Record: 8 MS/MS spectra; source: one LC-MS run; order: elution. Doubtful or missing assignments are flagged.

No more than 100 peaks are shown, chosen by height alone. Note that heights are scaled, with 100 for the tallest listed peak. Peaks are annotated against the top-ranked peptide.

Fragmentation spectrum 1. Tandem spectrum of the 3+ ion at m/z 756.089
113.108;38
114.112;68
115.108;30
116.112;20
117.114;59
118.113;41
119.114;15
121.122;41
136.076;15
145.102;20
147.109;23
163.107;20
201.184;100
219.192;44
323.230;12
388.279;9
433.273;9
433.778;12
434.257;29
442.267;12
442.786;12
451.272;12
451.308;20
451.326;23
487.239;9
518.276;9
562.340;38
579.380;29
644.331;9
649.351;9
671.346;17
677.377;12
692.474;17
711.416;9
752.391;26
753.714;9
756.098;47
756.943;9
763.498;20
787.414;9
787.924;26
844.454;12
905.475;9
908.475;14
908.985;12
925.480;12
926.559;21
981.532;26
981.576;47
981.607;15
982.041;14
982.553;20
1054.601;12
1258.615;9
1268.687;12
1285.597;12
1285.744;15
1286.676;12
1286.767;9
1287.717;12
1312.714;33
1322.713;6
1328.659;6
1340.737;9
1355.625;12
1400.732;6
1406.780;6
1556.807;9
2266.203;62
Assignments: 113.108 = reporter ion, 114.112 = reporter ion, 115.108 = reporter ion, 116.112 = reporter ion, 117.114 = reporter ion, 118.113 = reporter ion, 119.114 = reporter ion, 121.122 = reporter ion, 136.076 = immonium Y, 433.778 = b2++, 434.257 = b1+, 451.326 = y1+, 562.340 = y2-NH3+, 579.380 = y2+, 692.474 = y3+, 752.391 = b8++, 756.098 = prec+++, 763.498 = y4+, 787.924 = b9++, 844.454 = b10++, 908.475 = b11++, 926.559 = y5+, 981.576 = b3+, 1054.601 = y6+, 1268.687 = y9-NH3+, 1322.713 = b7-H2O+, 1340.737 = b7+, 1400.732 = y10+, 1556.807 = b9-H2O+
Proposed sequence: [iTRAQ8plex]-EK[iTRAQ8plex]N[Deamidated]GSSQYAIQK[iTRAQ8plex], 0.95

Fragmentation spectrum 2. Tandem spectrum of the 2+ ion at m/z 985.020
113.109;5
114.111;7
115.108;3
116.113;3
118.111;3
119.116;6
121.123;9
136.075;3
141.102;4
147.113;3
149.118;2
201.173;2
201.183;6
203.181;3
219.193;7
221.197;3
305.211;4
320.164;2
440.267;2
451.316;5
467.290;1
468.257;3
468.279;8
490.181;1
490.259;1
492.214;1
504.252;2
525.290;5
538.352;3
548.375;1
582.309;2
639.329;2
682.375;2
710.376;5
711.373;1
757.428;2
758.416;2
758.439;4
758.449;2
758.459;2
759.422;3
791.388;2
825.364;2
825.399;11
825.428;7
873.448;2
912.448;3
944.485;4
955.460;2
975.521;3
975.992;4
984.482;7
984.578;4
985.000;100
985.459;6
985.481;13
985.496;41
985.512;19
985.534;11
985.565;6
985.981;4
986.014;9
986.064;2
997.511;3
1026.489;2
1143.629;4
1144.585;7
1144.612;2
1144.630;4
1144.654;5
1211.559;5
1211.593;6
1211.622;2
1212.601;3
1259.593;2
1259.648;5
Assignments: 113.109 = reporter ion, 114.111 = reporter ion, 115.108 = reporter ion, 116.113 = reporter ion, 118.111 = reporter ion, 119.116 = reporter ion, 121.123 = reporter ion, 136.075 = immonium Y, 305.211 = tag ion, 451.316 = y1+, 468.279 = b1+, 525.290 = b2+, 538.352 = y2+, 582.309 = b3+, 639.329 = b4+, 710.376 = b5+, 711.373 = b5+ 13C, 758.439 = y4+, 825.399 = b6+, 873.448 = y5+, 912.448 = b7+, 944.485 = y6+, 975.992 = prec-H2O++, 1144.612 = y8+, 1211.593 = b10+, 1212.601 = b10+ 13C, 1259.648 = y9+
Proposed sequence: [iTRAQ8plex]-YGGGAN[Deamidated]SLADGYSK[iTRAQ8plex], 0.90

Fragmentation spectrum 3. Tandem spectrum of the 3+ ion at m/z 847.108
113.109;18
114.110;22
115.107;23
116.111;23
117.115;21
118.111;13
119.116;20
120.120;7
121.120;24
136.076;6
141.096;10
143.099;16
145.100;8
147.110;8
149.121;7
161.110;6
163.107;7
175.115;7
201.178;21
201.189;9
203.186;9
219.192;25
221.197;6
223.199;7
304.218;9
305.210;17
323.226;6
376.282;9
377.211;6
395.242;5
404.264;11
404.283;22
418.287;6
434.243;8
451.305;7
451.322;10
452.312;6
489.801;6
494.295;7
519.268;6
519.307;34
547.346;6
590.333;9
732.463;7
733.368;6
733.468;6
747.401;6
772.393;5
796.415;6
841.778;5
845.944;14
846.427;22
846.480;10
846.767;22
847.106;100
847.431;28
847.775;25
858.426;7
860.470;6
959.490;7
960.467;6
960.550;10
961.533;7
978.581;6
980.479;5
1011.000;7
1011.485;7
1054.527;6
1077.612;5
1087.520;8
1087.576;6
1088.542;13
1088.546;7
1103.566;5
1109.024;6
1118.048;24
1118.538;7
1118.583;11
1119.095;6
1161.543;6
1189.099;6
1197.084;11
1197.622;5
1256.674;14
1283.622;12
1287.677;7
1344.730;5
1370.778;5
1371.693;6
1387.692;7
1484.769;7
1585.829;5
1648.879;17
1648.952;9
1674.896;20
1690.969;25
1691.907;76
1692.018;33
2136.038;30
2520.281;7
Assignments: 113.109 = reporter ion, 114.110 = reporter ion, 115.107 = reporter ion, 116.111 = reporter ion, 117.115 = reporter ion, 118.111 = reporter ion, 119.116 = reporter ion, 120.120 = reporter ion, 121.120 = reporter ion, 136.076 = immonium Y, 305.210 = tag ion, 376.282 = a1+, 404.283 = b1+, 451.322 = y1+, 489.801 = y5++, 519.307 = b2+, 847.106 = prec+++, 978.581 = y5+, 980.479 = b14++, 1011.000 = y14++, 1256.674 = y7+, 1283.622 = b9+, 1371.693 = y8+, 1484.769 = y9+, 2136.038 = y15+
Proposed sequence: [iTRAQ8plex]-VN[Deamidated]NTTGYIDYDRLEEK[iTRAQ8plex], 0.98

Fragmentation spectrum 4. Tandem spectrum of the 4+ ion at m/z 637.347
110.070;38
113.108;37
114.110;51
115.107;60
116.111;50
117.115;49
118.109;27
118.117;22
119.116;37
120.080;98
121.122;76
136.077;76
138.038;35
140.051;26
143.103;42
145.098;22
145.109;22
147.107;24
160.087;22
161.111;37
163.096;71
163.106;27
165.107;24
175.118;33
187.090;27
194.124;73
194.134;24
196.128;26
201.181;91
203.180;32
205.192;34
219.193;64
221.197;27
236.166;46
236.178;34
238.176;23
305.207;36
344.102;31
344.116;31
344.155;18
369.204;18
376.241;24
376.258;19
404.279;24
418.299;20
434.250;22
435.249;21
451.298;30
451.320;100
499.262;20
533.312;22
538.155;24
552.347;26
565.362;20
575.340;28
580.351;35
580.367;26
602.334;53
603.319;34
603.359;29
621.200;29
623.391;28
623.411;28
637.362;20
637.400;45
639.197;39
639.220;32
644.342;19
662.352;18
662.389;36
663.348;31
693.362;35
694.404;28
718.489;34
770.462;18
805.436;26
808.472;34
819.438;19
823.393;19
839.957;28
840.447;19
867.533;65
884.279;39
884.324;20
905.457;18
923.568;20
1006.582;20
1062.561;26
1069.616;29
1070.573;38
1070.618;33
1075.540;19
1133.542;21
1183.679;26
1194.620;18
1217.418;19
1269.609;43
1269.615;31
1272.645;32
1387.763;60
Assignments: 113.108 = reporter ion, 114.110 = reporter ion, 115.107 = reporter ion, 116.111 = reporter ion, 117.115 = reporter ion, 118.109 = reporter ion, 118.117 = reporter ion, 119.116 = reporter ion, 121.122 = reporter ion, 136.077 = immonium Y, 451.320 = y1+, 623.411 = y3+, 694.404 = b7++, 770.462 = y4+, 839.957 = b9++, 867.533 = y5+, 923.568 = b3+, 1070.618 = b4+, 1183.679 = b5+, 1387.763 = b7+
Proposed sequence: [iTRAQ8plex]-K[iTRAQ8plex]GEM[Oxidation]LFGYQPFATK[iTRAQ8plex] isolated at M+1, 0.65; alternatively [iTRAQ8plex]-K[iTRAQ8plex]GEM[Oxidation]LFGYQ[Deamidated]PFATK[iTRAQ8plex], 0.10; alternatively [iTRAQ8plex]-K[iTRAQ8plex]GEM[Oxidation]IFGYQ[Deamidated]PFATK[iTRAQ8plex], 0.10

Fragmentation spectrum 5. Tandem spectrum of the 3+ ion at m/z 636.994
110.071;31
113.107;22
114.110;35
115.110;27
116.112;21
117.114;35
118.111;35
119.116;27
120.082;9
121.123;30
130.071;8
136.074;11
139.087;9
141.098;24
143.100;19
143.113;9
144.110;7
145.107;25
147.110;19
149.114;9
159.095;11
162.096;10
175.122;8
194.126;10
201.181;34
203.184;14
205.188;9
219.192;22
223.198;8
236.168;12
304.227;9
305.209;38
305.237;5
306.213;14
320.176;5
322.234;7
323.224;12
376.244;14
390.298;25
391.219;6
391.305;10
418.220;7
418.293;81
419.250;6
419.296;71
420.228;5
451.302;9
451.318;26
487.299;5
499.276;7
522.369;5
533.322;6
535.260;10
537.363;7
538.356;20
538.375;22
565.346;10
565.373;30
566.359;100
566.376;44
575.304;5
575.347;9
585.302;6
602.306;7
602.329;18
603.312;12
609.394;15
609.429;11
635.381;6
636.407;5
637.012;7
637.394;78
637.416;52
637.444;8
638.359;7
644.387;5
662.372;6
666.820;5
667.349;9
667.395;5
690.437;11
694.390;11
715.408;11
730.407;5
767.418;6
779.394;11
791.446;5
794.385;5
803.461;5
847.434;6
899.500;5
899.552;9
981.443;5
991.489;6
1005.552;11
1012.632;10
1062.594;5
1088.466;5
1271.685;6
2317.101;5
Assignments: 113.107 = reporter ion, 114.110 = reporter ion, 115.110 = reporter ion, 116.112 = reporter ion, 117.114 = reporter ion, 118.111 = reporter ion, 119.116 = reporter ion, 121.123 = reporter ion, 175.122 = y1+, 376.244 = b1+, 575.347 = b3+, 585.302 = y5-NH3+, 602.329 = y5+, 662.372 = b4+, 667.349 = y12++, 715.408 = y6+, 1062.594 = b8+
Proposed sequence: [iTRAQ8plex]-AAQSLTDAMIPTTQR isolated at M+1, 0.20; alternatively [iTRAQ8plex]-AAQSLTDAMIPTTQ[Deamidated]R, 0.10
A deamidated peptide is hard to tell from a heavier isotope of the unmodified one.

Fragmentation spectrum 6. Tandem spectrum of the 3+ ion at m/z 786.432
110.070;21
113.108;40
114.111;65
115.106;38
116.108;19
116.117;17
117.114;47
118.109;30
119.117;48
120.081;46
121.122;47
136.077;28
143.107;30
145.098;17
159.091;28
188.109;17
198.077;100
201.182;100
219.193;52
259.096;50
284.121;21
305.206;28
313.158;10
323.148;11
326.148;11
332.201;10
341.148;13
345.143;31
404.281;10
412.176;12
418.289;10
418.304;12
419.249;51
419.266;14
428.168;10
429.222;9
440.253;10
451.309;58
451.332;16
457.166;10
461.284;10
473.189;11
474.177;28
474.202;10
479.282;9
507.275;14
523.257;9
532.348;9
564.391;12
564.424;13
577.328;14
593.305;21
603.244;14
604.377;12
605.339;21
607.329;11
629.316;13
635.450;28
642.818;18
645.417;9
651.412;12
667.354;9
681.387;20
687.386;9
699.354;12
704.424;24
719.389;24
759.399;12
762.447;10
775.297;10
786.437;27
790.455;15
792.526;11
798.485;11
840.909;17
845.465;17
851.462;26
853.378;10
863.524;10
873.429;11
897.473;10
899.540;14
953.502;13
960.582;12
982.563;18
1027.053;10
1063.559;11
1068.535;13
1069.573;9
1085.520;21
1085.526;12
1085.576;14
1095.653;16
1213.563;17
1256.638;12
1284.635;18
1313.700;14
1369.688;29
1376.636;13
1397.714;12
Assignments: 113.108 = reporter ion, 114.111 = reporter ion, 115.106 = reporter ion, 116.108 = reporter ion, 116.117 = reporter ion, 117.114 = reporter ion, 118.109 = reporter ion, 119.117 = reporter ion, 121.122 = reporter ion, 159.091 = immonium W, 419.249 = b1+, 451.309 = y1+, 564.391 = y2+, 577.328 = a2+, 605.339 = b2+, 687.386 = b3-NH3+, 786.437 = prec+++, 792.526 = y4+, 851.462 = b4+, 960.582 = y6+, 1085.526 = b6+, 1213.563 = b7+, 1284.635 = b8+, 1397.714 = b9+
Proposed sequence: [iTRAQ8plex]-NWVFPDQALPADLIK[iTRAQ8plex] plus a sodium ion in place of a proton (+21.982 Da), site not determined, 0.40

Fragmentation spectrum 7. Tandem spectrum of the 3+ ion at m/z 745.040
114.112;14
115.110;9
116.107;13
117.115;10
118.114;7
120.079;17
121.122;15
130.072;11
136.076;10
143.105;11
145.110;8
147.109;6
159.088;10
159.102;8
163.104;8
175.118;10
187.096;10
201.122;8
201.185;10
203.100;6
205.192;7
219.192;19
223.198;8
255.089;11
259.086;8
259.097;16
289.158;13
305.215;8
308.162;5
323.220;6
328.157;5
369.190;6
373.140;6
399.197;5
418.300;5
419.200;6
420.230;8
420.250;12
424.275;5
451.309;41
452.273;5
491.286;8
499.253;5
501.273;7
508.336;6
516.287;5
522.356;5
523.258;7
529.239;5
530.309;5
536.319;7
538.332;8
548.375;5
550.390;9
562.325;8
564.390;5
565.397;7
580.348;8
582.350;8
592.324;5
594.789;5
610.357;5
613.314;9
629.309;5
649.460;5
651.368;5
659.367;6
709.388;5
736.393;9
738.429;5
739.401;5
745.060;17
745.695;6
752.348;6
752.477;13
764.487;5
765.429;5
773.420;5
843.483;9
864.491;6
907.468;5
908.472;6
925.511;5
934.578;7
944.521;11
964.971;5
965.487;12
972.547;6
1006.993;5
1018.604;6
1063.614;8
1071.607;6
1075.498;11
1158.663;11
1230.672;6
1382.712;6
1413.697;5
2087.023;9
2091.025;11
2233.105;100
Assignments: 114.112 = reporter ion, 115.110 = reporter ion, 116.107 = reporter ion, 117.115 = reporter ion, 118.114 = reporter ion, 121.122 = reporter ion, 175.118 = y1+, 289.158 = y2+, 305.215 = tag ion, 420.250 = b1+, 491.286 = b2+, 529.239 = y4-NH3+, 610.357 = a3+, 659.367 = y5+, 745.060 = prec+++, 843.483 = y7+, 907.468 = y16++, 944.521 = y8+, 1075.498 = b7+, 1158.663 = y10+, 1382.712 = y12+
Proposed sequence: [iTRAQ8plex]-DAFNVSDLTTALIQENR, carrying a sodium ion in place of a proton (+21.982 Da) at an undetermined site, 0.40

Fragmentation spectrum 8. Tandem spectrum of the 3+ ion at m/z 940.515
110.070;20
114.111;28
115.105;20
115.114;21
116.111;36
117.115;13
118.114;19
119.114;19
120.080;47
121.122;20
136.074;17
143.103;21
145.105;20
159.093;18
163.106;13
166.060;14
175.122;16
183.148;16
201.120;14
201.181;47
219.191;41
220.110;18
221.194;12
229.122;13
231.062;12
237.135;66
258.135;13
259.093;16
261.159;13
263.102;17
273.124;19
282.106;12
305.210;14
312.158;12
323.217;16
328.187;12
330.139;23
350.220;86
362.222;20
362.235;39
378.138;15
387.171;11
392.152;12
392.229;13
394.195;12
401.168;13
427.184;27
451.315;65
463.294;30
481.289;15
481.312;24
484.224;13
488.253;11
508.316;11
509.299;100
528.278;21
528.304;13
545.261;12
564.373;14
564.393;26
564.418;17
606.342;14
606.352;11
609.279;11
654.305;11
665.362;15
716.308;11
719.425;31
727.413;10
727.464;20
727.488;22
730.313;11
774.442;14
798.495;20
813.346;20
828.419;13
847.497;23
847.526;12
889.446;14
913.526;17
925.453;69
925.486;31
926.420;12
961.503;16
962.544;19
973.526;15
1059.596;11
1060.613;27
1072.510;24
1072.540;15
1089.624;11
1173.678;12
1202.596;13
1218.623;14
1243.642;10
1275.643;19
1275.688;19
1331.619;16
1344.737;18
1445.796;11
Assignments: 110.070 = immonium H, 114.111 = reporter ion, 115.105 = reporter ion, 115.114 = reporter ion, 116.111 = reporter ion, 117.115 = reporter ion, 118.114 = reporter ion, 119.114 = reporter ion, 121.122 = reporter ion, 136.074 = immonium Y, 237.135 = b2+, 305.210 = tag ion, 350.220 = b3+, 451.315 = y1+, 463.294 = b4+, 564.393 = y2+, 727.464 = y3+, 774.442 = b7+, 798.495 = y4+, 913.526 = y5+, 1060.613 = y6+, 1072.540 = y17-NH3++, 1173.678 = y7+, 1218.623 = b11+, 1275.643 = b12+, 1344.737 = y9+, 1445.796 = y10+
Proposed sequence: VHILPVDDTVEGVTGNLFDAYLK[iTRAQ8plex], 0.99

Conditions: The sample under study is from Arachis hypogaea. Proteomic identification and quantitation of peanut shells under different treatment conditions. Samples were iTRAQ-labelled, pooled into two multiplexed sets, and each set was separated into high-pH reversed-phase fractions analysed by LC-MS/MS. Sample conditions: run type: fraction series; material: shell; extract: high-pH reversed-phase peptide fraction; itraq channels: mixed treatment conditions. Proteins were subjected to digestion with trypsin. Instrument | TripleTOF 5600.